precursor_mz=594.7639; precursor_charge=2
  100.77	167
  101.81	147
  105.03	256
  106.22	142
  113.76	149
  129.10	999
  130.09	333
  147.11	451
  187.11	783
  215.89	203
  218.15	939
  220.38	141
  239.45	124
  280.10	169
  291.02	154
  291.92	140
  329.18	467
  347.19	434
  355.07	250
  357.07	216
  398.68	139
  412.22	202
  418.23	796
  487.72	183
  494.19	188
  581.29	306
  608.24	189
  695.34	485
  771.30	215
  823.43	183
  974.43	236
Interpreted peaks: 129.10 (y1-H2O) | 130.09 (y1-NH3) | 147.11 (y1) | 187.11 (a2) | 218.15 (y2) | 280.10 (C[Trioxidation]K internal) | 329.18 (y3-H2O) | 347.19 (y3) | 412.22 (y7++) | 418.23 (y4) | 487.72 (y8++) | 494.19 (b4) | 581.29 (y5) | 608.24 (b5) | 695.34 (y6) | 771.30 (b6) | 823.43 (y7) | 974.43 (y8)
Match: DVC[Trioxidation]KNYAEAK
Assignment confidence: 0.90
Alternative assignments: none in contention
PTMs: trioxidation on C3
Formula: C48H77N13O20S
Theoretical neutral mass: 1187.5129 Da
Explained intensity: 77%
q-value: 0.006
Observed mass: 1187.513 Da

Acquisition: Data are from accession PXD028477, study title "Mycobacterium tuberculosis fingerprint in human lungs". Species in the dataset: Homo sapiens and Mycobacterium tuberculosis H37Rv. Recorded for this sample: material: exhaled breath condensate; extract: total protein, trypsin digest. The peptides result from digestion with trypsin. Mass spectrometer: Q Exactive HF-X.